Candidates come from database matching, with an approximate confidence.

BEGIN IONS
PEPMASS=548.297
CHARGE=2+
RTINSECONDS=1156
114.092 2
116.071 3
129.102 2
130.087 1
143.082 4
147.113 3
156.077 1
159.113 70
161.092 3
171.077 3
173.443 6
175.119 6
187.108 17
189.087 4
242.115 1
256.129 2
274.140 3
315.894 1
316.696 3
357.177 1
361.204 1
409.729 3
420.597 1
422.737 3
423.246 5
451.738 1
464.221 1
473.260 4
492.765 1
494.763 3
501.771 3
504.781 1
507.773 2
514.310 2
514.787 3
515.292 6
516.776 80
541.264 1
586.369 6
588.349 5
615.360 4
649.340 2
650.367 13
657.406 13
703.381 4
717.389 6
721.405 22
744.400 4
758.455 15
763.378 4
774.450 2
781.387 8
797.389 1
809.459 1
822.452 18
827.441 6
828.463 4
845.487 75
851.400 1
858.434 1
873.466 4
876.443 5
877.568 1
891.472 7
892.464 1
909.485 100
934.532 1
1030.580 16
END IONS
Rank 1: SVSTATRVM(ox)K (prob. 99%)
Modifications: oxidation on M9; Chemical formula: C44H82N14O16S; Bond coverage: 7 of 9; From protein: Kin of IRRE-like protein 1 (KIRREL1, Q96J84); Protein positions: 560-569; Taxon: Homo sapiens; Precursor neutral mass: 1094.579 Da; Order taken from the database: T6-R7, V8-M9
Fragment assignments: {"129.102": "y1-H2O", "130.087": "y1-NH3", "147.113": "y1", "159.113": "a2", "161.092": "internal ST-CO", "171.077": "internal ST-H2O", "187.108": "b2", "189.087": "internal ST", "256.129": "b3-H2O", "274.140": "b3", "357.177": "b4-H2O", "361.204": "y6(2+)", "504.781": "y9(2+)", "586.369": "y5-CH4SO", "650.367": "y5", "657.406": "y6-CH4SO", "703.381": "b7", "721.405": "y6", "758.455": "y7-CH4SO", "822.452": "y7", "845.487": "y8-CH4SO", "891.472": "y8-H2O", "892.464": "y8-NH3", "909.485": "y8"}

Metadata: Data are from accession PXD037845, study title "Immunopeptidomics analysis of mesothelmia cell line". Species sampled: Homo sapiens. Proteolytic digestion was not part of the sample preparation. The spectra were recorded on Orbitrap Fusion.